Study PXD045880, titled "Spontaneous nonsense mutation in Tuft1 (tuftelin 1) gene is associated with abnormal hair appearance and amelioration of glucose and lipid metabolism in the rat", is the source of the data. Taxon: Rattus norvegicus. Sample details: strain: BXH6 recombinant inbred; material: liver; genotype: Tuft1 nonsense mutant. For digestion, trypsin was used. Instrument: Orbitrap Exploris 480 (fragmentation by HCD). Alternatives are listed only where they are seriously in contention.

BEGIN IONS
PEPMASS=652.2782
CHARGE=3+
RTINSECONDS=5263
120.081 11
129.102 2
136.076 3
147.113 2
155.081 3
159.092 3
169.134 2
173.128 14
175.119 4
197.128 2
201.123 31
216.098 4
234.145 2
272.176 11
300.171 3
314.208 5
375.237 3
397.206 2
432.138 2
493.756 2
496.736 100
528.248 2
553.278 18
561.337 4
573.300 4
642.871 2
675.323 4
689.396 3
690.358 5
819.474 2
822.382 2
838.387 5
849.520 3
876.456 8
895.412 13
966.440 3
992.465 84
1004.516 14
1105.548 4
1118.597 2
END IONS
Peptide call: NTEPVMDSDGSFFMYSK (prob. 0.90)
Modified residues: none
Chemical formula: C85H123N19O30S2
Mass error: +0.2 ppm
Cleavages seen: 8 of 16
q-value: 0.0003
Precursor neutral mass: 1953.813 Da
Fragment assignments: 147.113 y1; 234.145 y2; 397.206 y3; 528.248 y4; 675.323 y5; 822.382 y6; 966.440 y8; 216.098 b2; 129.102 y1-H2O; 120.081 imm F; 136.076 imm Y